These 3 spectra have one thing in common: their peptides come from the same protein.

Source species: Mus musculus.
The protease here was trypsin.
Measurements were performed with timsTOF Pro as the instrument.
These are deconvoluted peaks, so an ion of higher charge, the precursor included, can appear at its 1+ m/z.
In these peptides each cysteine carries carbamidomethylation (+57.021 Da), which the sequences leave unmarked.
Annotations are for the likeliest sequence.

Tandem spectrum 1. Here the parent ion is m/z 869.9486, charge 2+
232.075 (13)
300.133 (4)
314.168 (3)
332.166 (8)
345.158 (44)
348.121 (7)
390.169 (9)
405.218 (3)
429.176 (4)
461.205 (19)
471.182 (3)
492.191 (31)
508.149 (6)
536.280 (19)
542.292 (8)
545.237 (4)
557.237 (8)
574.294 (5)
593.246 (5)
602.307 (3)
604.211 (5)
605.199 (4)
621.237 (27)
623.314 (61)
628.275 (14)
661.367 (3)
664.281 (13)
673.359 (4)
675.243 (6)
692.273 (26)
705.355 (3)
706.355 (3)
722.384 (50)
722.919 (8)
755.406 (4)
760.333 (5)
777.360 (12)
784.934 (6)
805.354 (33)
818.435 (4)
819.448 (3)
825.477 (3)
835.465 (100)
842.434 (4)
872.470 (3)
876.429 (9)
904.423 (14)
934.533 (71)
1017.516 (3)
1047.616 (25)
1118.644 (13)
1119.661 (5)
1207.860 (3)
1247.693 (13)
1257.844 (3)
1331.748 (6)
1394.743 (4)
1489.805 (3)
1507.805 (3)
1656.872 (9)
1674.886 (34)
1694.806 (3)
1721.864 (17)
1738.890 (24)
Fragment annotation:
  536.280 y(4)
  623.314 y(5)
  722.384 y(6)
  835.465 y(7)
  934.533 y(8)
  1047.616 y(9)
  1118.644 y(10)
  1247.693 y(11)
  1394.743 y(12)
  1507.805 y(13)
  232.075 b(2)
  345.158 b(3)
  492.191 b(4)
  621.237 b(5)
  692.273 b(6)
  805.354 b(7)
  904.423 b(8)
  1017.516 b(9)
  405.218 y(3)-NH3
  705.355 y(6)-NH3
  818.435 y(7)-NH3
  1489.805 y(13)-H2O
  557.237 b(5)-CH4SO
  628.275 b(6)-CH4SO
  664.281 a(6)
  777.360 a(7)
  876.429 a(8)
  1738.890 p
  314.168 internal EAL
  332.166 internal ALM(ox)
  348.121 internal M(ox)EA
  390.169 internal LM(ox)E
  461.205 internal ALM(ox)E
Putative IDs:
- CALM(ox)EALVLVSNQFK (almost certain, 99%)

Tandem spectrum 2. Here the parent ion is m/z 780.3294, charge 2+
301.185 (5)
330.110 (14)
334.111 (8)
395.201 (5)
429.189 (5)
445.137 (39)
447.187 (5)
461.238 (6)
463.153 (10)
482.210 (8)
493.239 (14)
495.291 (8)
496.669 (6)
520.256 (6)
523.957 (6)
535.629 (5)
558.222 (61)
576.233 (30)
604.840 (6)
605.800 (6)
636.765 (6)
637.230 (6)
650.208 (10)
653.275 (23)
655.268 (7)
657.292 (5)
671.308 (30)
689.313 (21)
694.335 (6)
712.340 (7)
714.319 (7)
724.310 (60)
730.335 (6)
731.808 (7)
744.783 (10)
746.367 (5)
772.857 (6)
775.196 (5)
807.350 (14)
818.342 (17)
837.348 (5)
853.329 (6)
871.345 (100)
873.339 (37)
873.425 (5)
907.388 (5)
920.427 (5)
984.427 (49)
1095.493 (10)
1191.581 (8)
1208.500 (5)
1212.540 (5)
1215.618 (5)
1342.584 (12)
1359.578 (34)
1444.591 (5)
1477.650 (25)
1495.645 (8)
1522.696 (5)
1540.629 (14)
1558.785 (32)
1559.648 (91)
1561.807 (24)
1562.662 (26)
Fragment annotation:
  493.239 y(4)
  653.275 y(5)
  724.310 y(6)
  871.345 y(7)
  984.427 y(8)
  1212.540 y(10)
  1359.578 y(11)
  463.153 b(4)
  576.233 b(5)
  689.313 b(6)
  907.388 b(8)
  807.350 y(7)-CH4SO
  853.329 y(7)-H2O
  920.427 y(8)-CH4SO
  330.110 b(3)-H2O
  445.137 b(4)-H2O
  558.222 b(5)-H2O
  671.308 b(6)-H2O
  818.342 b(7)-H2O
  1559.648 p
  447.187 internal AM(ox)DL
Putative IDs:
- EAM(ox)DLIM(ox)ACCVSK (almost certain, 99%)

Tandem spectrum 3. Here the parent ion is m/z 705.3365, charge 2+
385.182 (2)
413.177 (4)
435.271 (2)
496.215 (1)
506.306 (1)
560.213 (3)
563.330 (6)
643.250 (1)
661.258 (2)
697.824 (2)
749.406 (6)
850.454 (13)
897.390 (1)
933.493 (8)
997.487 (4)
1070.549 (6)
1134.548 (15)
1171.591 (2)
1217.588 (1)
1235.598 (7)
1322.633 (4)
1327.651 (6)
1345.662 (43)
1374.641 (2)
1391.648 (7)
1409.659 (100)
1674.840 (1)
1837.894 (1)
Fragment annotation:
  435.271 y(3)
  506.306 y(4)
  563.330 y(5)
  749.406 y(6)
  850.454 y(7)
  997.487 y(8)
  1134.548 y(9)
  1235.598 y(10)
  1322.633 y(11)
  413.177 b(4)
  560.213 b(5)
  661.258 b(6)
  933.493 y(8)-CH4SO
  1070.549 y(9)-CH4SO
  1171.591 y(10)-CH4SO
  1217.588 y(10)-H2O
  496.215 b(5)-CH4SO
  643.250 b(6)-H2O
  385.182 a(4)
  1409.659 p
Putative IDs:
- SSTHM(ox)TWGALFR (almost certain, 99%)

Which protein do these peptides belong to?
Exportin-5 (Xpo5, Q924C1).

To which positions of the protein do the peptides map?
SSTHMTWGALFR (369-380), CALMEALVLVSNQFK (646-660), EAMDLIMACCVSK (968-980).

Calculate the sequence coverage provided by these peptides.
They cover 3% of the protein, 40 of its 1204 residues.